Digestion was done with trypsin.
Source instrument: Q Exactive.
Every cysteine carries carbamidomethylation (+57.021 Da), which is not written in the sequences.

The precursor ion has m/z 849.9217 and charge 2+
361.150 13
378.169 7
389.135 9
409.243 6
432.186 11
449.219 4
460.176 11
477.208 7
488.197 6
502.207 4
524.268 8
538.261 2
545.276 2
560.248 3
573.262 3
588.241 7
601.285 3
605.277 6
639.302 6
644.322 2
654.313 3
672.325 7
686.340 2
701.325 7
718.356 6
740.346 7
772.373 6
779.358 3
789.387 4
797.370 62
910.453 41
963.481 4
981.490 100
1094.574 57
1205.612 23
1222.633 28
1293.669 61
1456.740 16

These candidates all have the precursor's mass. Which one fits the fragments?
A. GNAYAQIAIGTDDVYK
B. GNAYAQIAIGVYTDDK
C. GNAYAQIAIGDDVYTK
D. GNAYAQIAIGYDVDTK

The answer is GNAYAQIAIGTDDVYK, option A. Number of matched b and y ions: 15 for A, 12 for B, 12 for C and 12 for D.

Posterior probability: 99%
Marked peaks: internal DVY at 378.169 | y3 at 409.243 | b5-NH3 at 460.176 | b5 at 477.208 | y4 at 524.268 | b6-NH3 at 588.241 | b6 at 605.277 | y5 at 639.302 | b7-NH3 at 701.325 | b7 at 718.356 | y6 at 740.346 | b8-NH3 at 772.373 | y7-H2O at 779.358 | b8 at 789.387 | y7 at 797.370 | y8 at 910.453 | y9-H2O at 963.481 | y9 at 981.490 | y10 at 1094.574 | y11-NH3 at 1205.612 | y11 at 1222.633 | y12 at 1293.669 | y13 at 1456.740